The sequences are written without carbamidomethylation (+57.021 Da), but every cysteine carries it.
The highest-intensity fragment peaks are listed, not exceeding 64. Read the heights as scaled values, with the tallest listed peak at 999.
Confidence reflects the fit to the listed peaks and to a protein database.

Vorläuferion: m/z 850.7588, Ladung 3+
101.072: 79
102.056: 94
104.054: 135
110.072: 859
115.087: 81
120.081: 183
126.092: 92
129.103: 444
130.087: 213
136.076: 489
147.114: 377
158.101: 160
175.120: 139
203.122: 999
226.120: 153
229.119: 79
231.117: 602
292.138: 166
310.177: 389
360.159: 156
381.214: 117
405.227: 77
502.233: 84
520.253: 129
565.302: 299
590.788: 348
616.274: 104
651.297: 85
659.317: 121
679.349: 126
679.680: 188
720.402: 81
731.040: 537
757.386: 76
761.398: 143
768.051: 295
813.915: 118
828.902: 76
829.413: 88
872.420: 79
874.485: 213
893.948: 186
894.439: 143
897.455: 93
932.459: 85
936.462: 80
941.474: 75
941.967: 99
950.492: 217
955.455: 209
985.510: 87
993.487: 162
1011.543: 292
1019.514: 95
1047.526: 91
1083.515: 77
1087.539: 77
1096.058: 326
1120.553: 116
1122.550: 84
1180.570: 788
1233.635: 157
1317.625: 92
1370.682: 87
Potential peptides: {"MVEPGHLDQLLHPQFENPSAYK": 0.99}
Modified residues: none
Elemental formula: C115H172N30O34S
Matched intensity: 80%
Cleavages seen: 15 of 21
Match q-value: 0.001
Observed mass: 2549.255 Da
Annotation:
147.114  y1
310.177  y2
381.214  y3
565.302  y5
679.349  y6
955.455  y8
1083.515  y9
1180.570  y10
590.788  y10^2
1317.625  y11
659.317  y11^2
893.948  y15^2
950.492  y16^2
1047.526  y18^2
1096.058  y19^2
731.040  y19^3
231.117  b2
360.159  b3
651.297  b6
1120.553  b10
1233.635  b11
1370.682  b12
936.462  b16^2
993.487  b17^2
129.103  y1-18
130.087  y1-17
941.474  y16-18^2
941.967  y16-17^2
1087.539  y19-17^2
203.122  a2
226.120  internal PQ
229.119  internal VE
292.138  internal PGH
405.227  internal PGHL
502.233  internal PQFE
520.253  internal PGHLD
616.274  internal PQFEN
101.072  Q immonium
102.056  E immonium
104.054  M immonium
110.072  H immonium
120.081  F immonium
136.076  Y immonium
894.439  y15^2 13C

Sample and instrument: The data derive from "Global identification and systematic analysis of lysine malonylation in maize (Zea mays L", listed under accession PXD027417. Organism: Zea mays. Conditions of this sample: strain: Qingnong-11; material: young leaves; time: four-leaf stage; setting: greenhouse, 25 °C; extract: anti-malonyllysine antibody enrichment of tryptic peptides. Proteins were cut into peptides with trypsin. Spectra were acquired by HCD fragmentation; the instrument was Q Exactive Plus.